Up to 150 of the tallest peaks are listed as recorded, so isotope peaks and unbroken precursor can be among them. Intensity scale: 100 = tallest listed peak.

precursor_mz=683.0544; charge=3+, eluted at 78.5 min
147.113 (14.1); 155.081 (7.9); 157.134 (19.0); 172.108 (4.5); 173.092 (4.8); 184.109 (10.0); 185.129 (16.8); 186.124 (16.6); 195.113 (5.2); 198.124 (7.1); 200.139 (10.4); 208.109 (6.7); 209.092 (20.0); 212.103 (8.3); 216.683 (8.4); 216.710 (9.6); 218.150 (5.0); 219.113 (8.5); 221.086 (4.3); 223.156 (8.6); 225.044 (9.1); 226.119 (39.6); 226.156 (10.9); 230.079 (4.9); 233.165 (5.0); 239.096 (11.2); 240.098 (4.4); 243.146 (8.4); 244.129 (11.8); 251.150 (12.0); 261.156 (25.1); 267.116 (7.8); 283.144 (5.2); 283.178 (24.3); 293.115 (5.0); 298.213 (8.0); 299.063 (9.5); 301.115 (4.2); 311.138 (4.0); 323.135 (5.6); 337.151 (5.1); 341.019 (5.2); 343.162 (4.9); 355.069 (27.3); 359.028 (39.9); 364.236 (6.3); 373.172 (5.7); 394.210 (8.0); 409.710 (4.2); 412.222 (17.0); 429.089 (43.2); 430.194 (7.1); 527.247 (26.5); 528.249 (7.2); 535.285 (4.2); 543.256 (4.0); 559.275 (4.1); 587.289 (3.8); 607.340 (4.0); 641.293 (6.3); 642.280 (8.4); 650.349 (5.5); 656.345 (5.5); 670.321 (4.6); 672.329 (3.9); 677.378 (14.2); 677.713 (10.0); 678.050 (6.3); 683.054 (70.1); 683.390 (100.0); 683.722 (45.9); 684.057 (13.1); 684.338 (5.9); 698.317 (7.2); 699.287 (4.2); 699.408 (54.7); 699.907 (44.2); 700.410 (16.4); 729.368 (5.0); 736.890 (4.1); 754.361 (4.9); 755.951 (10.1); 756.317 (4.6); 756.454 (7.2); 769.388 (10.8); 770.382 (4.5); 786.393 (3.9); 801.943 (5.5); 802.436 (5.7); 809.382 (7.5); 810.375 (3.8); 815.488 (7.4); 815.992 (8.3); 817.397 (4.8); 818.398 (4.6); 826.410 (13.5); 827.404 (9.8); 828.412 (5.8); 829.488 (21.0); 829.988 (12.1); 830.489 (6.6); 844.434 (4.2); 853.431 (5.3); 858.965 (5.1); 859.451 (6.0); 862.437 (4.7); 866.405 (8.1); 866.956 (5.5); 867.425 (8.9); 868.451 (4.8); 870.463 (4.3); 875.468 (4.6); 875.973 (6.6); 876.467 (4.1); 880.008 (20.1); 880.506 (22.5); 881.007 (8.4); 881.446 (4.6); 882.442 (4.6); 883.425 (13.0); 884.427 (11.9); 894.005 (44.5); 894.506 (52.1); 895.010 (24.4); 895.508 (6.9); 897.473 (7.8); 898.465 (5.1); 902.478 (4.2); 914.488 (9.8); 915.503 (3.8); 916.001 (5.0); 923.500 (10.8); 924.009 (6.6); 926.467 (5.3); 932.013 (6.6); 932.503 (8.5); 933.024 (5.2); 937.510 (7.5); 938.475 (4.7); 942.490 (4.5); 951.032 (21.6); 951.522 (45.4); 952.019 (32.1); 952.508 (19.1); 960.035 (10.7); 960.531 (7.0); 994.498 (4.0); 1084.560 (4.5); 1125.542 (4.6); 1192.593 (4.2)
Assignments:
147.113,y1+
157.134,a2+
185.129,b2+
243.146,y2-H2O+
244.129,y2-NH3+
261.156,y2+
298.213,b3+
373.172,y3-NH3+
650.349,y5+
677.378,parent-NH3+++
677.713,parent-NH3+++ iso1
678.050,parent-NH3+++ iso2
683.054,parent+++
683.390,parent+++ iso1
683.722,parent+++ iso2
684.057,parent+++ iso3
699.408,b12++
699.907,b12++ iso1
700.410,b12++ iso2
736.890,y12-NH3++
755.951,b13++
756.454,b13++ iso1
801.943,y13++
829.488,b14++
829.988,b14++ iso1
830.489,b14++ iso2
866.956,y14-NH3++
875.468,y14++
875.973,y14++ iso1
894.005,b15++
894.506,b15++ iso1
895.010,b15++ iso2
895.508,b15++ iso3
923.500,y15-NH3++
924.009,y15-NH3++ iso1
932.013,y15++
951.032,b16++
What it could be:
  ALLFIPRRAPFDLFENK	high
Formula: C98H151N25O23
Theoretical neutral mass: 2046.1415 Da
Intensity explained: 42%
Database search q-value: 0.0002
Protein: Heat shock protein HSP 90-beta (Hsp90ab1, P11499)
Species: Mus musculus
Neutral mass: 2046.141 Da

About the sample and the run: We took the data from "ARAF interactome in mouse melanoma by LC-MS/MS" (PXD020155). Sample organism: Mus musculus. Proteolysis: trypsin. Setup: Q Exactive HF-X, HCD.